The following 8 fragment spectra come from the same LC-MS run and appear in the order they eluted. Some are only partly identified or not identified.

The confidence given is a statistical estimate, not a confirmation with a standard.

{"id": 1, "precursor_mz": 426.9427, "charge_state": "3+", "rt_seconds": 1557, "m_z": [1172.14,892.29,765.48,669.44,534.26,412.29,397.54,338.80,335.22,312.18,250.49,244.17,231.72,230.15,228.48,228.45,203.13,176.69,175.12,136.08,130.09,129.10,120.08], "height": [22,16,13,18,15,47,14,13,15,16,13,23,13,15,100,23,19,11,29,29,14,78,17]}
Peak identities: 129.10: y1-H2O | 130.09: y1-NH3 | 244.17: y2 | 335.22: y6²⁺ | 412.29: b4 | 669.44: y6
Best hit: KAVLPTPVTKPK (prob. 90%)
Mods: none; Theoretical neutral mass: 1277.8071 Da; Order not shown by the fragments: K1-L4, P5-T6, P7-K10, P11-K12

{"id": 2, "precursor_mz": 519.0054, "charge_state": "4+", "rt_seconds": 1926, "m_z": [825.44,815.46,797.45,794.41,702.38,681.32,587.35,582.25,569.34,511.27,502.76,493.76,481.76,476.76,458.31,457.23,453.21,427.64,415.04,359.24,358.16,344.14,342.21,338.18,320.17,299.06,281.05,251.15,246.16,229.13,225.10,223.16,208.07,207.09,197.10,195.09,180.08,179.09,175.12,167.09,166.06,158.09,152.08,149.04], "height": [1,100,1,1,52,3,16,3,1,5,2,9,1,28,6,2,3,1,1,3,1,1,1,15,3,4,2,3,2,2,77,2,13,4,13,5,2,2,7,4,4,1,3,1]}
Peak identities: 158.09: y1-NH3 | 175.12: y1
Best hit: KGTGLGYGHPGLASSEEAEGR (prob. 60%)

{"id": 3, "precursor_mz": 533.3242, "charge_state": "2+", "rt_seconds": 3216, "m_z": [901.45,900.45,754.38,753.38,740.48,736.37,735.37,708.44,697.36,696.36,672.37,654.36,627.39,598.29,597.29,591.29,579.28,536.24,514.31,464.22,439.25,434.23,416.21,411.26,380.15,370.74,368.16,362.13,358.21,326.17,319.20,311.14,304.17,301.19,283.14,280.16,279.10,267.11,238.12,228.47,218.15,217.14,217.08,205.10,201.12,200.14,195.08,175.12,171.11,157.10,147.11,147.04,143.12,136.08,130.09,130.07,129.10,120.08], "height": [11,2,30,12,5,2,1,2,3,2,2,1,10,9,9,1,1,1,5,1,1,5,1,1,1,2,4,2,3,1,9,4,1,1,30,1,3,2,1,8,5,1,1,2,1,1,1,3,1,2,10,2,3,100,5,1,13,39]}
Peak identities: 129.10: y1-H2O | 130.09: y1-NH3 | 147.11: y1 | 195.08: b2-H2O | 326.17: b3 | 358.21: y4 | 370.74: y7²⁺ | 411.26: a4 | 439.25: b4 | 514.31: y5 | 627.39: y6 | 708.44: b6 | 740.48: y7
Best hit: [Gln->pyro-Glu]-QTLLLRPGGK (prob. 90%)
Mods: cyclisation to pyroglutamate on the N-terminus; Theoretical neutral mass: 1064.6342 Da; Order not shown by the fragments: Q1-L3, P7-G9

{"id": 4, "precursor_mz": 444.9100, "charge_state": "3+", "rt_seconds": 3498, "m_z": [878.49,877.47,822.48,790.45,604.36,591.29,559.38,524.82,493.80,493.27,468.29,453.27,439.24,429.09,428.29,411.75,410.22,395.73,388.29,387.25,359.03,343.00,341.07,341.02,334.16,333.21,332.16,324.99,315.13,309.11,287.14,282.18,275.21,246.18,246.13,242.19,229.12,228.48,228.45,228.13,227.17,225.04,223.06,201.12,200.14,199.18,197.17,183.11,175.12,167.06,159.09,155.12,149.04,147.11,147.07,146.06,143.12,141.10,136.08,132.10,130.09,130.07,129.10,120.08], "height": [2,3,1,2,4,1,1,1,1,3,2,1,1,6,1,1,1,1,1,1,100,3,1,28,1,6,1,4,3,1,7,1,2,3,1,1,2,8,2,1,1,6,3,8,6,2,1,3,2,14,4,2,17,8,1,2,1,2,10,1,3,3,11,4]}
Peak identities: 129.10: y1-H2O | 130.09: y1-NH3 | 147.11: y1 | 159.09: W immonium | 200.14: a2 | 228.13: b2 | 275.21: y2 | 388.29: y3 | 395.73: y6²⁺ | 439.24: y7²⁺ | 604.36: y5 | 790.45: y6 | 877.47: y7
Best hit: NLDLSWSELKK (prob. 90%)
Mods: none; Theoretical neutral mass: 1331.7085 Da; Order not shown by the fragments: N1-L2, D3-L4, S7-E8

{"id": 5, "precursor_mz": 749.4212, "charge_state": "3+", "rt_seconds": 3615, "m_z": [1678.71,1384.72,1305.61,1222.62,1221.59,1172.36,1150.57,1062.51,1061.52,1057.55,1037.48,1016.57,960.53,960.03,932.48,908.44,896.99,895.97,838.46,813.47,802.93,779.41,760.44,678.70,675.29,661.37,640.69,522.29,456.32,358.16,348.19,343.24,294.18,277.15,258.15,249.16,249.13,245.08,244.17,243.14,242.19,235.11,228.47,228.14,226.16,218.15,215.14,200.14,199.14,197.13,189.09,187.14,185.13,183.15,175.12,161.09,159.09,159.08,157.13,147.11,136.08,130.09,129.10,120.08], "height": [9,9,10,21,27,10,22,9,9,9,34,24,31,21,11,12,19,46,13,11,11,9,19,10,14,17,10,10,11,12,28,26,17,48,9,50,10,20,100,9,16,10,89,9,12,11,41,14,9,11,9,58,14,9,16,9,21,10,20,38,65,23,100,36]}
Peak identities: 120.08: F immonium | 129.10: y1-H2O | 130.09: y1-NH3 | 147.11: y1 | 187.14: a2 | 197.13: y3²⁺ | 215.14: b2 | 277.15: y2-NH3 | 294.18: y2 | 456.32: b4 | 802.93: y14²⁺ | 838.46: y15²⁺ | 895.97: y16²⁺ | 960.03: y17²⁺ | 960.53: y17²⁺+i | 1016.57: y18²⁺
Best hit: TILKDATLTALDRGQQQVFK (prob. 90%)
Mods: none; Theoretical neutral mass: 2245.2430 Da; Order not shown by the fragments: T1-I2, T7-Q17

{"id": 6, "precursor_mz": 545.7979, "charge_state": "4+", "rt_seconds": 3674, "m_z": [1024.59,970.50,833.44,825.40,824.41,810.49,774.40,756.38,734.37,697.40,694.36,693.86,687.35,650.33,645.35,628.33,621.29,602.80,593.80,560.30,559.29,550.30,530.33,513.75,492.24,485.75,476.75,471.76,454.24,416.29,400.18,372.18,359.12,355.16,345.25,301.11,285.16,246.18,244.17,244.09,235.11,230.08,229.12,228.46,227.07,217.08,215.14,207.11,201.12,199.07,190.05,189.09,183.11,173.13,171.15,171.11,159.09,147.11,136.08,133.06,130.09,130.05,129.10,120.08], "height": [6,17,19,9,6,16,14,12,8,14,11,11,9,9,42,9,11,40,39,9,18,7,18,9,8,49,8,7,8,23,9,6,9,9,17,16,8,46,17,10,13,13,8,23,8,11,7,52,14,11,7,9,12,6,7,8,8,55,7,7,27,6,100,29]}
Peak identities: 129.10: y1-H2O | 130.09: y1-NH3 | 147.11: y1 | 159.09: W immonium | 201.12: a2 | 229.12: b2 | 244.17: y2 | 697.40: y6 | 810.49: y7
Best hit: LDQDWKEIQTLLSHKTPK (prob. 90%)
Mods: none; Theoretical neutral mass: 2179.1637 Da; Order not shown by the fragments: L1-D2, Q3-L11, S13-T16
Probably co-isolated: SFKEEIVHFSISEDNAVVK (4+), giving 235.11: b2 | 246.18: y2 | 416.29: y4 | 492.24: b4 | 530.33: y5 | 621.29: b5 | 645.35: y6 | 734.37: b6 | 774.40: y7 | 833.44: b7

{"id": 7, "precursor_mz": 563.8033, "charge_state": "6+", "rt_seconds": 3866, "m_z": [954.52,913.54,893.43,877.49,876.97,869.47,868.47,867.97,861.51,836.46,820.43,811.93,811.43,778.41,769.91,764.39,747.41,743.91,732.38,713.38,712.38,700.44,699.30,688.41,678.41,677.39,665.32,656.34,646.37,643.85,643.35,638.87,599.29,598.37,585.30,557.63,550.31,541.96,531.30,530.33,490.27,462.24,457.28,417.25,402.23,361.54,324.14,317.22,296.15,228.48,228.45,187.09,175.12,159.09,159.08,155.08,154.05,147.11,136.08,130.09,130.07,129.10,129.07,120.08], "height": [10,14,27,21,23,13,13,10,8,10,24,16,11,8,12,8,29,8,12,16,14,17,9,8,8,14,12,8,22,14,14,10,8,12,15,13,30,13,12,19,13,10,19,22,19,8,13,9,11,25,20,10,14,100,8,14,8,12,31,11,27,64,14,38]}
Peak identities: 129.10: y1-H2O | 130.09: y1-NH3 | 147.11: y1 | 159.09: W immonium | 402.23: y4 | 457.28: y10²⁺ | 530.33: y5 | 550.31: y11²⁺ | 585.30: b5 | 643.35: y13²⁺ | 643.85: y13²⁺+i | 656.34: b6 | 700.44: y7 | 713.38: b13²⁺ | 769.91: b14²⁺ | 811.43: b15-H2O²⁺ | 811.93: b15-NH3²⁺ | 820.43: b15²⁺ | 836.46: y24³⁺ | 867.97: b16-H2O²⁺ | 868.47: b16-NH3²⁺ | 876.97: b16²⁺ | 913.54: y10
Best hit: REAVEASKPKDVDLTLPGWGEWGGVGLKPSAK (prob. 90%)
Mods: none; Theoretical neutral mass: 3376.7779 Da; Order not shown by the fragments: R1-E5, S7-K8, P9-D13, P17-W19, G20-E21, G23-V25, G26-L27, P29-A31

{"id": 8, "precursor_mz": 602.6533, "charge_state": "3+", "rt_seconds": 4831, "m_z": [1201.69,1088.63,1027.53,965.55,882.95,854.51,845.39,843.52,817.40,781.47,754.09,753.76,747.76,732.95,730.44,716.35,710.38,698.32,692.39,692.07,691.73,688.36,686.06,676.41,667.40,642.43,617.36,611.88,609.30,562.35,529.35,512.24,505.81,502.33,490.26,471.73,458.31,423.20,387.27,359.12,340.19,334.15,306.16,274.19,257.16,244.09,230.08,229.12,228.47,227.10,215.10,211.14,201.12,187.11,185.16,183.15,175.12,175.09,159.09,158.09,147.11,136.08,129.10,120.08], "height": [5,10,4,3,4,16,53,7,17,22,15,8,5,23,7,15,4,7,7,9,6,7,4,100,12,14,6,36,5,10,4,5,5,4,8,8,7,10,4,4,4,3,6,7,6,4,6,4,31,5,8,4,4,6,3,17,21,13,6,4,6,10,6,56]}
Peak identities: 120.08: F immonium | 129.10: y1-H2O | 147.11: y1 | 187.11: a2 | 215.10: b2 | 502.33: y5 | 617.36: y6 | 730.44: y7 | 843.52: y8 | 1201.69: y11
Best hit: VDNEFLNMLLDKGAVK (prob. 99%)
Mods: none; Theoretical neutral mass: 1804.9393 Da; Order not shown by the fragments: V1-D2, N3-F5, L6-M8, K12-V15

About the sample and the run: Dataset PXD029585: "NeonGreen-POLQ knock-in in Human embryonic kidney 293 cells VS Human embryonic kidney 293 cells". This one is from Homo sapiens. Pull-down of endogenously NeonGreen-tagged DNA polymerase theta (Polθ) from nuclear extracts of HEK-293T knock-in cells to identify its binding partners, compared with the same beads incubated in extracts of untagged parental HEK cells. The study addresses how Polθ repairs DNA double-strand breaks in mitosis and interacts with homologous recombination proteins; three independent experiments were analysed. Conditions of this sample: strain: HEK-293T; material: nuclear extract; extract: mNeonGreen-Trap immunoprecipitation. Protease: trypsin. Setup: Orbitrap Exploris 480, HCD.